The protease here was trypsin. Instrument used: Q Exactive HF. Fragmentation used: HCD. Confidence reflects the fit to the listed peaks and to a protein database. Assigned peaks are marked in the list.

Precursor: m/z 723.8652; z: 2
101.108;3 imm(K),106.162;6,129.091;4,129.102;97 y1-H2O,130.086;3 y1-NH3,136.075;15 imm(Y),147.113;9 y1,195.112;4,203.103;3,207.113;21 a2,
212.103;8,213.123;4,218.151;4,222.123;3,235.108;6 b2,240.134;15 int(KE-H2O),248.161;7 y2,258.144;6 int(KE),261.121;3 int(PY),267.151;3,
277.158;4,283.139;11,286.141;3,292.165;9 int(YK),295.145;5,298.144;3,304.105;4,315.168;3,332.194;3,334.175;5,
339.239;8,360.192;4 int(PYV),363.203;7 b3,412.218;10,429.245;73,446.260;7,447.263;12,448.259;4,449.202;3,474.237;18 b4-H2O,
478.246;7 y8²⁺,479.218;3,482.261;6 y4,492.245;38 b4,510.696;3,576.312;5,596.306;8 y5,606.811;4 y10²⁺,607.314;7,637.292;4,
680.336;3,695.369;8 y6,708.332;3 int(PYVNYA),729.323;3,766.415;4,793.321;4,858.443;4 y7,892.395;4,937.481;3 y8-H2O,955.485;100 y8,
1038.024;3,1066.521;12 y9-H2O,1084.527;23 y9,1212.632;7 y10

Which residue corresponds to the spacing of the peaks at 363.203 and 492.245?
The gap comes to 129.042. The residue that fits is glutamate (E), residue mass 129.043.

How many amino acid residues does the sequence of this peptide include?
12 residues long.

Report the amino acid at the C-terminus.
The residue is lysine (K).

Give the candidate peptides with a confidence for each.
AYKEPYVNYATK
Match confidence: very strong, 99%